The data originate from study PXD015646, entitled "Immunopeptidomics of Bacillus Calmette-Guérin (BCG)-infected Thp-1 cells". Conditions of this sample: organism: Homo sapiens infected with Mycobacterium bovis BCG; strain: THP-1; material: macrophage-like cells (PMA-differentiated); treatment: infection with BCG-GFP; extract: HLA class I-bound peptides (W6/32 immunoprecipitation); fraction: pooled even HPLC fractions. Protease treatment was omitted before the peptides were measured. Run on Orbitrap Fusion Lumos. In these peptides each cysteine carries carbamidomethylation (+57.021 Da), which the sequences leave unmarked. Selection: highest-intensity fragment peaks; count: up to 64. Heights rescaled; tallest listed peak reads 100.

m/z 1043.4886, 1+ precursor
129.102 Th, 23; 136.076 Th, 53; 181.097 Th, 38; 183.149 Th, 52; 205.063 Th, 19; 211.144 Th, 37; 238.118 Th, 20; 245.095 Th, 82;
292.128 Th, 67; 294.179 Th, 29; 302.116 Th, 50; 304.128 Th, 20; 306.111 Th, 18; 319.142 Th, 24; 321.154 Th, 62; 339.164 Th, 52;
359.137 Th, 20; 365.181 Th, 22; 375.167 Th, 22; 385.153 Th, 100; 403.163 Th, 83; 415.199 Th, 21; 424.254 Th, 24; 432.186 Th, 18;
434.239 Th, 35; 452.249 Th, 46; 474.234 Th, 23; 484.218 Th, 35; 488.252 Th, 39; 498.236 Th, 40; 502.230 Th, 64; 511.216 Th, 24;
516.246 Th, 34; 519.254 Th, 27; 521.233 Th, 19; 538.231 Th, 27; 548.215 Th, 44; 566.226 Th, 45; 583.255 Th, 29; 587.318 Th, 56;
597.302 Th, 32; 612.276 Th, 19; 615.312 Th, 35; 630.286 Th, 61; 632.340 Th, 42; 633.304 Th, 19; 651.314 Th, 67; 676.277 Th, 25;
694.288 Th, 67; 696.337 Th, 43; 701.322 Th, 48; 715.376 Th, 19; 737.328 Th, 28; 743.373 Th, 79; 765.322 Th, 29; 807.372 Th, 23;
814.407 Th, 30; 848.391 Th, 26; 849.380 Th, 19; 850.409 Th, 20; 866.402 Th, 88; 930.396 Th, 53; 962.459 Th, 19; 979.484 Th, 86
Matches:
* LPM(+15.99)GTYQAF [confident, 99%]
Modifications: oxidation on M3
Theoretical neutral mass: 1042.4794 Da
Bond coverage: 6 of 8
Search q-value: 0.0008
Observed mass: 1042.481 Da
Order not fixed by the main ion series: M3-G4, A8-F9
Fragment annotation: y3 (365.181), y8 (930.396), b2 (211.144), b4 (415.199), b5 (516.246), b7 (807.372), y4-NH3 (511.216), y8-CH4SO (866.402), b3-CH4SO (294.179), b5-CH4SO (452.249), b5-H2O (498.236), b6-CH4SO (615.312), b7-CH4SO (743.373), b8-CH4SO (814.407), a2 (183.149), a5 (488.252), p-CH4SO (979.484), imm. Y (136.076)